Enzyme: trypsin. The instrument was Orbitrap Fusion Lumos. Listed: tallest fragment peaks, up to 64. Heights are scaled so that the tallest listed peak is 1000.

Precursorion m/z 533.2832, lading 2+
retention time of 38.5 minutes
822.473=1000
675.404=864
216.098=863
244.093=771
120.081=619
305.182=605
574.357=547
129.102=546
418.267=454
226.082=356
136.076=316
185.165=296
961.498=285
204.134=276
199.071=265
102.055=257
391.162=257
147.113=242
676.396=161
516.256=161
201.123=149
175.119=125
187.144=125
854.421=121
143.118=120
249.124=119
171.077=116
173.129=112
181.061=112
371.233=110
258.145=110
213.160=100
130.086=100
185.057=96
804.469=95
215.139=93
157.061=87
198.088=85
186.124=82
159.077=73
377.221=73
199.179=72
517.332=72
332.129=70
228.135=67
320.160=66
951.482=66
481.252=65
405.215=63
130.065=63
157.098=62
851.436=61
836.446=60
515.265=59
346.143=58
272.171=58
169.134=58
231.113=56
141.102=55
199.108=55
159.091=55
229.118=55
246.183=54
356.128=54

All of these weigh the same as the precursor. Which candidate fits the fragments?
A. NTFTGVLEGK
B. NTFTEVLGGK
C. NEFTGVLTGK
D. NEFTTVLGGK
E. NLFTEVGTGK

Best fit: C

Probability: 99%
Annotation:
147.113	y1
204.134	y2
305.182	y3
418.267	y4
517.332	y5
574.357	y6
675.404	y7
822.473	y8
244.093	b2
391.162	b3
129.102	y1-H2O
130.086	y1-NH3
186.124	y2-H2O
804.469	y8-H2O
226.082	b2-H2O
216.098	a2
157.098	internal GV
159.077	internal TG
185.165	internal VL-CO
187.144	internal LT-CO
213.160	internal VL
215.139	internal LT
231.113	internal FT-H2O
249.124	internal FT
258.145	internal TGV
405.215	internal FTGV
102.055	E immonium
120.081	F immonium